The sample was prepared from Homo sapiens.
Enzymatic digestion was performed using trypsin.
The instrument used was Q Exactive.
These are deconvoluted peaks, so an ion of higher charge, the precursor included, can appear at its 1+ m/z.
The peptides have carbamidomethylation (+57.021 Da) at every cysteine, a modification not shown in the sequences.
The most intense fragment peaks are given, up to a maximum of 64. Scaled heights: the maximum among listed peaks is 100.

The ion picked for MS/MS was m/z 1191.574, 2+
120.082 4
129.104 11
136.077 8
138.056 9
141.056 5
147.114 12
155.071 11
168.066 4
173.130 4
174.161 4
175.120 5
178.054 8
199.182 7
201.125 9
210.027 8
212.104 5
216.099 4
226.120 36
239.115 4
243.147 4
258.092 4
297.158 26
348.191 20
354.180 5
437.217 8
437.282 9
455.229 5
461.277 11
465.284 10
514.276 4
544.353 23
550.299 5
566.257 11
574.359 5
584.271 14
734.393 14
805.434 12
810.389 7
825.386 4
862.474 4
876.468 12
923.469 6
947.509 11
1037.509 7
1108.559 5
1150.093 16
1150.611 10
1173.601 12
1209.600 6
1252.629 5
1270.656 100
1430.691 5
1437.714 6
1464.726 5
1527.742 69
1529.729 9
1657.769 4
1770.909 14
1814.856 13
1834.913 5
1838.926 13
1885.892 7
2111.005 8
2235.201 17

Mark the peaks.
mz,ion
147.114,y1
348.191,y4
461.277,y5
574.359,y6
734.393,y7
805.434,y8
876.468,y9
947.509,y10
1173.601,y12
1270.656,y13
1430.691,y14
1527.742,y15
1814.856,y18
1885.892,y19
2111.005,y21
201.125,b2
129.104,y1-H2O
550.299,b6-H2O
173.130,a2
226.120,PQ internal
258.092,PC internal
297.158,APQ internal
354.180,PQAG internal
455.229,PQAGT internal
584.271,PQAGTE internal

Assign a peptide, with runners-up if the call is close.
SLAPQAGTEPCPPEAAACLLGGSK (0.99)

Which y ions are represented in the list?
y1, y4, y5, y6, y7, y8, y9, y10, y12, y13, y14, y15, y18, y19 and y21.